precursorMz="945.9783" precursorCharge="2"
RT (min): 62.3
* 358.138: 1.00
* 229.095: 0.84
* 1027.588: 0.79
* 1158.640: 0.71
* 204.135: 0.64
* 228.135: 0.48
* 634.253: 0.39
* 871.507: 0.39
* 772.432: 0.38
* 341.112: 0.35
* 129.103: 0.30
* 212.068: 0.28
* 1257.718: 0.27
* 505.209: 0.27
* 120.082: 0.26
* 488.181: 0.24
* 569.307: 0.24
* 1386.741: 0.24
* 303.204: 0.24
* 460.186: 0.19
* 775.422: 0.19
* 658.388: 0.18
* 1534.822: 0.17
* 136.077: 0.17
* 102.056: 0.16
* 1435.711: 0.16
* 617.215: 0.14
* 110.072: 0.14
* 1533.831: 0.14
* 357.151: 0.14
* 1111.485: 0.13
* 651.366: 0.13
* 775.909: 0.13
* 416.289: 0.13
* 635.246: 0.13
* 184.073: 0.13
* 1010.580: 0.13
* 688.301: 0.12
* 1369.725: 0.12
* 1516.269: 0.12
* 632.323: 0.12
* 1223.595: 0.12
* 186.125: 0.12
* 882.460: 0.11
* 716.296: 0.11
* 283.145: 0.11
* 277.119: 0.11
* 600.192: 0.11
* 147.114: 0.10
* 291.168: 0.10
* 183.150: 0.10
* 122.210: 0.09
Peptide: NNEFEVMGVVNNQLVGK [very strong, 99%]
Molecular formula: C81H131N23O27S
Calculated monoisotopic mass: 1889.9305 Da
Protein match: Altered inheritance of mitochondria protein 18, mitochondrial (AIM18, P38884)
Species: Saccharomyces cerevisiae
Peak annotations: 102.06 = immonium E, 120.08 = immonium F, 129.10 = y_1-H2O, 147.11 = y_1, 186.13 = y_2-H2O, 204.14 = y_2, 212.07 = b_2-NH3, 229.10 = b_2, 277.12 = int. EF, 303.20 = y_3, 341.11 = b_3-NH3, 357.15 = int. NNQ, 358.14 = b_3, 416.29 = y_4, 488.18 = b_4-NH3, 505.21 = b_4, 617.22 = b_5-NH3, 634.25 = b_5, 658.39 = y_6, 716.30 = b_6-NH3, 772.43 = y_7, 871.51 = y_8, 1010.58 = y_10-NH3, 1027.59 = y_10, 1158.64 = y_11, 1257.72 = y_12, 1369.73 = y_13-NH3, 1386.74 = y_13, 1533.83 = y_14, 1534.82 = y_14 iso1

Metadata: Sample organism: Saccharomyces cerevisiae. Experimental condition: material: mitochondria; genotype: fmp40 deletion; method: Orbitrap Exploris 480, DDA positive mode. The protease used was trypsin. For these spectra the fragmentation method was HCD.